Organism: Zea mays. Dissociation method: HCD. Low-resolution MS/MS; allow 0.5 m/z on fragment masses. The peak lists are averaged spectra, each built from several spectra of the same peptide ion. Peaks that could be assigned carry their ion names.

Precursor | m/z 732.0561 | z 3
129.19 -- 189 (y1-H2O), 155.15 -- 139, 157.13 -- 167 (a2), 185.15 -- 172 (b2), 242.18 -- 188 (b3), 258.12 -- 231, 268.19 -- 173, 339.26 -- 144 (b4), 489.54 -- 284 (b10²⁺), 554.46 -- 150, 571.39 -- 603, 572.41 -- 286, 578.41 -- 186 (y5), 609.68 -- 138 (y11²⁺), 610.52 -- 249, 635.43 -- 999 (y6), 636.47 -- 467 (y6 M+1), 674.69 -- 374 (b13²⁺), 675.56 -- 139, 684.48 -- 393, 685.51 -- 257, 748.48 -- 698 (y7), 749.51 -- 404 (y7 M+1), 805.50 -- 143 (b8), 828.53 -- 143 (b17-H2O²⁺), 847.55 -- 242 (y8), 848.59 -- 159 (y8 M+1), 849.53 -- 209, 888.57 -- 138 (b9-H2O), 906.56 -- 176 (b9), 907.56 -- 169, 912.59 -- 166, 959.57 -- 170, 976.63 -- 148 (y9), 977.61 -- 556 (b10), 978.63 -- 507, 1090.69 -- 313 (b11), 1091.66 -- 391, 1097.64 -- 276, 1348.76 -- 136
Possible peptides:
1. ALGPEHTVTALQEVLGGNM(+15.99)LK [0.99]
Mods: oxidation on M19 | Monoisotopic mass: 2193.1464 Da | Intensity explained: 58% | Order not shown by the fragments: A1-L2, E5-V8, G17-K21